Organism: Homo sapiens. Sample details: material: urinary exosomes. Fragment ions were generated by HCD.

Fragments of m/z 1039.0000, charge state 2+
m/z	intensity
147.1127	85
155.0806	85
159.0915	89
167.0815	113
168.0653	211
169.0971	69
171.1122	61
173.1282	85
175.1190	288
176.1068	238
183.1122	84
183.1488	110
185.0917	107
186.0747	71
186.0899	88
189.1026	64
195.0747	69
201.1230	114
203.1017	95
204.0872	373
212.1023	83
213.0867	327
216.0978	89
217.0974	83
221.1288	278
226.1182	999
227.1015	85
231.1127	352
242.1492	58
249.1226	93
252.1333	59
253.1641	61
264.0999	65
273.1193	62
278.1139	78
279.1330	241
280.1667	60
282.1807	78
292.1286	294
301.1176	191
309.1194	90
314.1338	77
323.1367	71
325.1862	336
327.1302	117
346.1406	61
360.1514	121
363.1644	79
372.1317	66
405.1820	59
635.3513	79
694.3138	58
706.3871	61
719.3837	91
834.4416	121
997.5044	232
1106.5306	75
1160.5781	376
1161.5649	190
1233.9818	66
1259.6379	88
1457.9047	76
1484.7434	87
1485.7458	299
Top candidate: FTETNPQVYYQASLRPY, 99%
Modifications: none
Backbone bonds with an ion: 9 of 16
Source protein: Low-density lipoprotein receptor-related protein 2 (LRP2, P98164)
Protein positions: 630-646
Protein's organism: Homo sapiens
Residues whose order the peaks leave open: F1-T2, E3-N5, P6-Q7, S13-R15, P16-Y17
Peak labels: 221.1288 -> a(2), 231.1127 -> b(2)-H2O, 249.1226 -> b(2), 279.1330 -> y(2), 325.1862 -> internal PQV, 360.1514 -> b(3)-H2O, 363.1644 -> internal YQA, 635.3513 -> y(5), 706.3871 -> y(6), 834.4416 -> y(7), 997.5044 -> y(8), 1160.5781 -> y(9), 1259.6379 -> y(10), 1484.7434 -> y(12)